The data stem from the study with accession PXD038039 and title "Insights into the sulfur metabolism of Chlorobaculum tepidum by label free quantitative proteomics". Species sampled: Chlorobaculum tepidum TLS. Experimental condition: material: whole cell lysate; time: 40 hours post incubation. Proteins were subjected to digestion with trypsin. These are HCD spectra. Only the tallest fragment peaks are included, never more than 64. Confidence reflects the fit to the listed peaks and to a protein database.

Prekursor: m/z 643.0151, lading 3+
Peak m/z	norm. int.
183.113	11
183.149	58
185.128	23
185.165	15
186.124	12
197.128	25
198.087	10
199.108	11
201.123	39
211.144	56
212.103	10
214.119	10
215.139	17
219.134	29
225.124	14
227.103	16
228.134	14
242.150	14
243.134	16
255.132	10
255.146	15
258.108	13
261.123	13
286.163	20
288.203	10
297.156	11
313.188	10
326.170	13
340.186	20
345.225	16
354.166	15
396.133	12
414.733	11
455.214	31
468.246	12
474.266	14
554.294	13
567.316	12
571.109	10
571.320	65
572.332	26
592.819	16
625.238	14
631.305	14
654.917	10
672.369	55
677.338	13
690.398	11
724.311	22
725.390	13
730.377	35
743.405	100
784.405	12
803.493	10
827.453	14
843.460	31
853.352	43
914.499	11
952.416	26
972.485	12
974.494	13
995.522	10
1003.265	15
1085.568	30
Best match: YPELQVIAGNVATPEAVR
Confidence: 99%
Modifications: none; Formula: C86H139N23O27; Monoisotopic mass: 1926.0211 Da; Share of listed intensity explained: 38%; Protein's organism: Chlorobaculum tepidum; Residues the ladder does not order: Y1-P2, E3-Q5, G9-N10, A16-R18
Ions assigned: 242.150 is internal IAG, 261.123 is b2, 286.163 is y5 2+, 340.186 is internal PEL, 345.225 is y3, 468.246 is internal PELQ, 474.266 is y4, 554.294 is y5-NH3, 567.316 is internal PELQV, 571.320 is y5, 631.305 is b5, 672.369 is y6, 725.390 is y7-H2O, 730.377 is b6, 743.405 is y7, 843.460 is b7, 914.499 is b8, 995.522 is y10-H2O, 1085.568 is b10